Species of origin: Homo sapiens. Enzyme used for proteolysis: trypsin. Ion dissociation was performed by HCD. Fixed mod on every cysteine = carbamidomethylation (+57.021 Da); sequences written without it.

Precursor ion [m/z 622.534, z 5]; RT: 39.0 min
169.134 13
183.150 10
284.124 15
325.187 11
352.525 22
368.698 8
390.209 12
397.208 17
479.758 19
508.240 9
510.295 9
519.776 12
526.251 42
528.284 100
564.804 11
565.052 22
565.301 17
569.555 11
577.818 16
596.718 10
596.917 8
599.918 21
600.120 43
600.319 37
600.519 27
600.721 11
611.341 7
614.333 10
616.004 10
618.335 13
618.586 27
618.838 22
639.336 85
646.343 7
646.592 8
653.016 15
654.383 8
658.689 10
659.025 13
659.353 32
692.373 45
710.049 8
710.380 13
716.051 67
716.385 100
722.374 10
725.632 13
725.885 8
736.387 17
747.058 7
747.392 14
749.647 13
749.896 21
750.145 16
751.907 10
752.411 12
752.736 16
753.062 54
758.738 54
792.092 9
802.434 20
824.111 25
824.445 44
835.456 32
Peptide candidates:
1. LPGELEPVQATQNKTGKYVPPSLRDGASR	99%
Molecular formula: C135H222N40O44
Share of listed intensity explained: 70%
Fragment ions: 528.284 y10^2+, 716.385 y20^3+ isotope, 639.336 b6, 716.051 y20^3+, 758.738 y21^3+, 692.373 y19^3+, 824.445 y23^3+ isotope, 600.120 y28^5+ isotope, 526.251 int. PGELE, 600.319 y28^5+ 2nd isotope, 659.353 y12^2+, 835.456 b8, 600.519 y28^5+ 3rd isotope, 824.111 y23^3+, 352.525 y10^3+, 599.918 y28^5+, 802.434 y15^2+, 479.758 y9^2+, 736.387 b7, 397.208 b4, 577.818 y11^2+, 284.124 int. PGE, 659.025 y18^3+ isotope, 390.209 y4, 519.776 y10-NH3^2+, 752.411 y14^2+ isotope, 325.187 int. PVQ, 751.907 y14^2+, 616.004 y17^3+, 658.689 y18^3+, 183.150 a2, 510.295 b5, 611.341 a6